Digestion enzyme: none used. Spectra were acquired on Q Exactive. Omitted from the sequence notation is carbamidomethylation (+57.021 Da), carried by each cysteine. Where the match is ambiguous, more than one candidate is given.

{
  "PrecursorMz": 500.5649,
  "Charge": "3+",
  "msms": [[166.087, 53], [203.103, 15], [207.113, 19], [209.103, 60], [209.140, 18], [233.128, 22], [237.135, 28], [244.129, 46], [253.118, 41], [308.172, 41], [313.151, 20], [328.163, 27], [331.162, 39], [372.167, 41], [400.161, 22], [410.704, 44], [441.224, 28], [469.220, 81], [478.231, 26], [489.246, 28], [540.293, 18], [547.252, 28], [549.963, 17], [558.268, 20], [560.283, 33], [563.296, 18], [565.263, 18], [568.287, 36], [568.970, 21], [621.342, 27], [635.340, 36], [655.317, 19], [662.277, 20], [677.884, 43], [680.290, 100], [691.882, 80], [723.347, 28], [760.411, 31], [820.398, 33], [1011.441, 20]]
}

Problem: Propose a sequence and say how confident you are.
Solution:
* KDSFSDPYAHVSF - confident

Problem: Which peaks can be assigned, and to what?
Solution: 680.290 (b6) | 469.220 (int PYAH) | 209.103 (int AH) | 166.087 (y1) | 244.129 (b2) | 410.704 (y7++) | 308.172 (int AHV) | 372.167 (int YAH) | 253.118 (y2) | 331.162 (b3) | 568.287 (int PYAHV) | 820.398 (y7) | 560.283 (y5) | 237.135 (int HV) | 547.252 (b5-H2O) | 489.246 (y4) | 723.347 (y6) | 478.231 (b4) | 1011.441 (b9) | 313.151 (b3-H2O) | 662.277 (b6-H2O) | 655.317 (int PYAHVS) | 209.140 (int HV-CO) | 565.263 (b5)